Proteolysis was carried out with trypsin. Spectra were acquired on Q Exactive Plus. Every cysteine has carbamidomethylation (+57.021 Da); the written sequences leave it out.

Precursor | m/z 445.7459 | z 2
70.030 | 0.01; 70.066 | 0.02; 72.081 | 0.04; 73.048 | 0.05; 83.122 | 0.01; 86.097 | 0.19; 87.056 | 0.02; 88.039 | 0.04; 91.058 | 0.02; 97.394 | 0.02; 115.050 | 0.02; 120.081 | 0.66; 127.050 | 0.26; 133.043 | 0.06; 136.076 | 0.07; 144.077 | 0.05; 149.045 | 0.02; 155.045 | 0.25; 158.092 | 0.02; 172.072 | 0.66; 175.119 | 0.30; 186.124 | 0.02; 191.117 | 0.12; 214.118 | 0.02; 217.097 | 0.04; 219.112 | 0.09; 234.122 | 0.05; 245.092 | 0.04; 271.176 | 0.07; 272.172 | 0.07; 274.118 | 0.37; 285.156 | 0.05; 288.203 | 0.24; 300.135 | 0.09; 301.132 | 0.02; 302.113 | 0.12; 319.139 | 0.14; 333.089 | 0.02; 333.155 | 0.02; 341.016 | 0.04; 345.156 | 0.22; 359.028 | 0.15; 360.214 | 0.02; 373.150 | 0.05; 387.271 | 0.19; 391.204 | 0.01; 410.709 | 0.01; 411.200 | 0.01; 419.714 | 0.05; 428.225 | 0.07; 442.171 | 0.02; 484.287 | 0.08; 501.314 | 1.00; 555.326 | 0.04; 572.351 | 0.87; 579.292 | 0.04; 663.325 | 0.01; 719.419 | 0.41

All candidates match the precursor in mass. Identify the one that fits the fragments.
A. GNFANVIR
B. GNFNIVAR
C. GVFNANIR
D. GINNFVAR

The answer is A. How many b and y ions does each candidate match? 9 for A, 6 for B, 2 for C and 2 for D.

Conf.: confident, 99%
Peak identities:
y(1)	175.119
y(2)	288.203
y(3)	387.271
y(4)	501.314
y(5)	572.351
y(6)	719.419
y(6)^2+	360.214
b(2)	172.072
b(3)	319.139
y(1)-NH3	158.092
y(2)-NH3	271.176
y(4)-NH3	484.287
y(5)-NH3	555.326
b(2)-NH3	155.045
b(3)-H2O	301.132
b(3)-NH3	302.113
b(4)-NH3	373.150
a(2)	144.077
int NV-CO	186.124
int FA-CO	191.117
int NV	214.118
int FA	219.112
int ANV	285.156
int NFA	333.155
imm(V)	72.081
imm(L/I)	86.097
imm(N)	87.056
imm(F)	120.081